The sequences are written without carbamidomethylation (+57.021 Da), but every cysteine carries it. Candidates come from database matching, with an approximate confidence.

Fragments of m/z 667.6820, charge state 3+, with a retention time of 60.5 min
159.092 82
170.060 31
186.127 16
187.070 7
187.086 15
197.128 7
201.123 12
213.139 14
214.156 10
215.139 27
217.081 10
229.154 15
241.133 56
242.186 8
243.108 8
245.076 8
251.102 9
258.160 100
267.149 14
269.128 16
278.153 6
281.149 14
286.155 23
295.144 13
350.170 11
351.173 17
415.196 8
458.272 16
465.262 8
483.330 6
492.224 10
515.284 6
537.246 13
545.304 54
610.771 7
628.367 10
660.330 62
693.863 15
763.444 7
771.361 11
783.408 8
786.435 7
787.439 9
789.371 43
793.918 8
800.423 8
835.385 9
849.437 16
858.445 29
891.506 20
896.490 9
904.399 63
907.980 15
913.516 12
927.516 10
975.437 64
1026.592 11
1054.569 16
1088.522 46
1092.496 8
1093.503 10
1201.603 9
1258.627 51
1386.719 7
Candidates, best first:
1. WVESLKGILADEDSSRPV (confidence 99%)
Modified residues: none
Calculated monoisotopic mass: 2000.0215 Da
Intensity explained: 67%
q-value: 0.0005
From protein: Fatty acid synthase (FASN, P49327)
Protein positions: 1424-1441
Measured neutral mass: 2000.024 Da
Cleavage: one end was not made by the enzyme
Labelled peaks: 159.092 [imm W], 187.070 [int. AD], 197.128 [y2-18], 201.123 [int. SL], 215.139 [y2], 217.081 [int. ES], 242.186 [int. LK], 245.076 [int. DE], 258.160 [a2], 286.155 [b2], 415.196 [b3], 458.272 [y4], 545.304 [y5], 660.330 [y6], 693.863 [y13^2], 771.361 [y7-18], 783.408 [b7-17], 789.371 [y7], 793.918 [y15^2], 800.423 [b7], 849.437 [y16-18^2], 858.445 [y16^2], 896.490 [b8-17], 904.399 [y8], 907.980 [y17^2], 913.516 [b8], 975.437 [y9], 1026.592 [b9], 1088.522 [y10], 1201.603 [y11], 1258.627 [y12], 1386.719 [y13]

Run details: The sample was obtained from Homo sapiens. The sample: material: healthy skin; clinical group: healthy volunteer. The peptides come from proteins digested with trypsin. Fragmentation was carried out by HCD, with Q Exactive as the instrument.